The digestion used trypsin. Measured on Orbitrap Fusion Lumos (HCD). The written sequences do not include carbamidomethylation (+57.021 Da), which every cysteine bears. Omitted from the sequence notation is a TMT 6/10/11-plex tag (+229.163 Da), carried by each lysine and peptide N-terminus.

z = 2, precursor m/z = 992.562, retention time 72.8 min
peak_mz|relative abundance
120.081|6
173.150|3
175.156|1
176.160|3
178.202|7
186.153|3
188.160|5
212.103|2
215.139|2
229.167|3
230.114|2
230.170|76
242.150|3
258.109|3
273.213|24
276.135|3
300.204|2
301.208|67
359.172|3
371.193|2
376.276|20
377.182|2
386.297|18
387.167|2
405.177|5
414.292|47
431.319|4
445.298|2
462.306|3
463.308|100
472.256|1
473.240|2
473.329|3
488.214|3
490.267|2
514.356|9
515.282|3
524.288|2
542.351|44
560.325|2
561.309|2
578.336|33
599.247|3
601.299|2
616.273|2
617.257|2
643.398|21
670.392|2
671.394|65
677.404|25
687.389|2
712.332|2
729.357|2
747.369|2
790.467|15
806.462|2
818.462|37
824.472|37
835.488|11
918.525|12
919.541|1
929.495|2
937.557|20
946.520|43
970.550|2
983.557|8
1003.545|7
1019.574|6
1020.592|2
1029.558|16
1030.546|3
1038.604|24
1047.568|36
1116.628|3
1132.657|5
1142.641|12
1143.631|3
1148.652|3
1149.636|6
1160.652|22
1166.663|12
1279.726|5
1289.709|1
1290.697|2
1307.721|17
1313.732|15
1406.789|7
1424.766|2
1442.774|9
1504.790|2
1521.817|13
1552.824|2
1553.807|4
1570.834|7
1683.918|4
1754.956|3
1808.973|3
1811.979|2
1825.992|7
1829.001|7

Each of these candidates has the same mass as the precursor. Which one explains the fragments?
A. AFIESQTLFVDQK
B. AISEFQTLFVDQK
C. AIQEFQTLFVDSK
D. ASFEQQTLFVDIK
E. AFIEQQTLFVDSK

C, which is AIQEFQTLFVDSK.

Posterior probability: 0.99
Matched peaks: y1 = 376.276; y2 = 463.308; y3 = 578.336; y4 = 677.404; y5 = 824.472; y6 = 937.557; y7 = 1038.604; y8 = 1166.663; y9 = 1313.732; y10 = 1442.774; y11 = 1570.834; y12 = 1683.918; b1 = 301.208; b2 = 414.292; b3 = 542.351; b4 = 671.394; b5 = 818.462; b6 = 946.520; b7 = 1047.568; b8 = 1160.652; b9 = 1307.721; b10 = 1406.789; b11 = 1521.817; y2-H2O = 445.298; y3-H2O = 560.325; y3-NH3 = 561.309; y5-H2O = 806.462; y6-H2O = 919.541; y7-H2O = 1020.592; y8-H2O = 1148.652; y8-NH3 = 1149.636; y10-H2O = 1424.766; y11-H2O = 1552.824; y11-NH3 = 1553.807; b6-NH3 = 929.495; b7-H2O = 1029.558; b7-NH3 = 1030.546; b8-H2O = 1142.641; b8-NH3 = 1143.631; b9-H2O = 1289.709; b9-NH3 = 1290.697; b11-NH3 = 1504.790; a1 = 273.213; a2 = 386.297; a3 = 514.356; a4 = 643.398; a5 = 790.467; a6 = 918.525; a7 = 1019.574; a8 = 1132.657; a9 = 1279.726; parent-H2O²⁺ = 983.557; int QT-H2O = 212.103; int TL = 215.139; int QT = 230.114; int IQ = 242.150; int QE = 258.109; int FQ = 276.135; int FQT-H2O = 359.172; int IQE = 371.193; int FQT = 377.182; int QEF-H2O = 387.167; int QEF = 405.177; int FQTL = 490.267; imm(F) = 120.081; intact tag = 230.170